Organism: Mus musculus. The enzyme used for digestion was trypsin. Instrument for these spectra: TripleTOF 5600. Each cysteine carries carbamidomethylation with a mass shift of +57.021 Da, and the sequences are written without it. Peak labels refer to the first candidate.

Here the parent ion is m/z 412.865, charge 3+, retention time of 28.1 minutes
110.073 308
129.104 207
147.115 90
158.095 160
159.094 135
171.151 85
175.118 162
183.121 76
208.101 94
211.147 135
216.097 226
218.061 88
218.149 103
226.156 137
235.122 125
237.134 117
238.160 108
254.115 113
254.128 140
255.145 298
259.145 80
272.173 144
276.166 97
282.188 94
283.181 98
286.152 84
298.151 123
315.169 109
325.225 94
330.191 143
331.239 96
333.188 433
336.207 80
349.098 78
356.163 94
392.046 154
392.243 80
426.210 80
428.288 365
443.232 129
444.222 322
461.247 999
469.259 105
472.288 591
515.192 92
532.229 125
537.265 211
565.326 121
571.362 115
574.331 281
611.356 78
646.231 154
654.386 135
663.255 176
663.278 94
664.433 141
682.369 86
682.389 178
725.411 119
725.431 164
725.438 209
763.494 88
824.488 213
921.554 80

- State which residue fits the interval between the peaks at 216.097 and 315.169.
  Taking the difference yields 99.072, in agreement with valine (V), residue mass 99.068.

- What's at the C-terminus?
  Arginine, i.e. R.

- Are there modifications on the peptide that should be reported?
  No modification to report.

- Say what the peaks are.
  175.118: y1 +R, 276.166: y2 +T, 333.188: y3 +G, 461.247: y4 +Q, 574.331: y5 +I, 216.097: b2 +TN, 315.169: b3 +V, 532.229: b5 +CG, 663.255: b6 +M, 158.095: y1-NH3, 259.145: y2-NH3, 443.232: y4-H2O, 444.222: y4-NH3, 515.192: b5-NH3, 646.231: b6-NH3, 349.098: int(CGM)

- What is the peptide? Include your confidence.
  1. TNVCGMIQGTR, 99%

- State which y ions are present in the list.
  y1, y2, y3, y4 and y5.